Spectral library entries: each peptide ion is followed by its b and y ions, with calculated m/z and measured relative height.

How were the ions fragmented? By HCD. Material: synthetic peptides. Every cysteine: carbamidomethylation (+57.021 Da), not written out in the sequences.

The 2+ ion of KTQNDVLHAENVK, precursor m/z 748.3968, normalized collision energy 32
147.113:41 <y1>
246.181:17 <y2>
360.224:33 <y3>
468.749:27 <b8²⁺>
489.267:24 <y4>
512.775:13 <y9²⁺>
560.304:48 <y5>
568.788:29 <b10²⁺>
587.278:30 <b5>
625.810:100 <b11²⁺>
675.344:55 <b12²⁺>
684.349:59 <y12²⁺>
686.347:20 <b6>
697.363:71 <y6>
799.431:34 <b7>
810.447:34 <y7>
909.515:22 <y8>
936.490:31 <b8>
1024.542:20 <y9>
1136.569:27 <b10>
1138.585:35 <y10>
1266.644:21 <y11>

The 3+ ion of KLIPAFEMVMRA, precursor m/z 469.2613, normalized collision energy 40
238.636:3 <y4²⁺>
242.186:8 <b2>
246.156:17 <y2>
355.270:54 <b3>
377.197:84 <y3>
452.323:8 <b4>
476.265:100 <y4>
523.360:64 <b5>
607.305:93 <y5>
670.429:22 <b6>
736.348:37 <y6>
799.471:10 <b7>
883.416:7 <y7>
954.454:3 <y8>

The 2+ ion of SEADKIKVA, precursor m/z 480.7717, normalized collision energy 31
189.123:29 <y2>
217.082:100 <b2>
279.702:3 <y5²⁺>
288.119:11 <b3>
317.218:24 <y3>
337.216:6 <y6²⁺>
372.734:25 <y7²⁺>
386.714:4 <b7²⁺>
403.146:12 <b4>
430.302:10 <y4>
436.248:33 <b8²⁺>
437.256:10 <y8²⁺>
531.241:14 <b5>
558.397:11 <y5>
644.325:40 <b6>
673.424:18 <y6>
744.461:46 <y7>
772.420:17 <b7>
873.504:3 <y8>

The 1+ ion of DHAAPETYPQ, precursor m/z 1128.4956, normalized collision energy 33
147.076:3 <y1>
244.129:66 <y2>
253.093:40 <b2>
324.130:84 <b3>
395.167:100 <b4>
407.193:13 <y3>
492.220:3 <b5>
508.240:2 <y4>
621.263:10 <b6>
722.310:12 <b7>
734.336:20 <y6>
805.373:4 <y7>
885.374:21 <b8>
982.427:1 <b9>
1013.469:1 <y9>

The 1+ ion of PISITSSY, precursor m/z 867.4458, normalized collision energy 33
182.081:6 <y1>
211.144:40 <b2>
269.113:14 <y2>
298.176:100 <b3>
356.145:6 <y3>
411.260:17 <b4>
457.193:9 <y4>
512.308:15 <b5>
570.277:2 <y5>
599.340:6 <b6>
657.309:2 <y6>
686.372:3 <b7>

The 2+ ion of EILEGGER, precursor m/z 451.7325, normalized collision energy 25
175.119:5 <y1>
243.134:67 <b2>
330.669:28 <y6²⁺>
356.218:4 <b3>
361.183:8 <y3>
418.204:100 <y4>
485.261:1 <b4>
547.247:86 <y5>
660.331:86 <y6>

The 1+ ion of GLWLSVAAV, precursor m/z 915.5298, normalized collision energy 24
260.160:5 <y3>
357.192:46 <b3>
359.229:2 <y4>
446.261:12 <y5>
470.276:37 <b4>
557.308:45 <b5>
559.345:13 <y6>
656.377:58 <b6>
727.414:98 <b7>
745.424:10 <y7>
798.451:100 <b8>

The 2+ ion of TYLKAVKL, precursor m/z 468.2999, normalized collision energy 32
132.102:28 <y1>
260.197:53 <y2>
265.118:89 <b2>
336.244:12 <y6²⁺>
359.265:21 <y3>
378.202:17 <b3>
417.776:25 <y7²⁺>
430.302:33 <y4>
506.297:14 <b4>
558.397:77 <y5>
577.334:35 <b5>
671.481:100 <y6>
676.403:32 <b6>
834.545:20 <y7>

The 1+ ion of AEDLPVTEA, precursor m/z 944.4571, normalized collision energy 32
201.087:21 <b2>
219.098:3 <y2>
316.114:100 <b3>
320.145:35 <y3>
419.214:3 <y4>
429.198:13 <b4>
516.266:66 <y5>
526.251:15 <b5>
625.319:3 <b6>
629.350:3 <y6>
726.367:2 <b7>

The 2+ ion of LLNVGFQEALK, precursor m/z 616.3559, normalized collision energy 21
147.113:7 <y1>
227.175:38 <b2>
260.197:3 <y2>
331.234:2 <y3>
341.218:41 <b3>
440.287:25 <b4>
460.277:3 <y4>
497.308:5 <b5>
503.272:26 <y9²⁺>
559.814:9 <y10²⁺>
588.335:7 <y5>
644.377:2 <b6>
735.404:14 <y6>
792.425:100 <y7>
891.493:24 <y8>
901.478:2 <b8>
972.515:2 <b9>
1005.536:67 <y9>
1085.599:3 <b10>
1118.620:3 <y10>

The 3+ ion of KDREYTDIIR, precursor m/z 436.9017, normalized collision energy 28
175.119:11 <y1>
201.147:1 <y3²⁺>
265.140:2 <b4²⁺>
288.203:18 <y2>
309.184:3 <y5²⁺>
346.672:4 <b5²⁺>
397.196:5 <b6²⁺>
401.287:28 <y3>
454.709:11 <b7²⁺>
511.251:3 <b8²⁺>
516.314:37 <y4>
533.288:16 <y8²⁺>
590.801:100 <y9²⁺>
617.362:16 <y5>
692.336:1 <b5>
780.425:2 <y6>
908.411:2 <b7>
909.468:1 <y7>

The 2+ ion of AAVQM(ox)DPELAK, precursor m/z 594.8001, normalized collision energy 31
143.081:27 <b2>
147.113:13 <y1>
218.150:22 <y2>
242.150:19 <b3>
331.234:17 <y3>
370.208:5 <b4>
460.277:4 <y4>
474.229:27 <y8²⁺>
517.244:4 <b5>
523.763:16 <y9²⁺>
557.329:100 <y5>
632.271:4 <b6>
672.356:30 <y6>
819.392:63 <y7>
858.366:1 <b8>
947.450:36 <y8>
1046.519:13 <y9>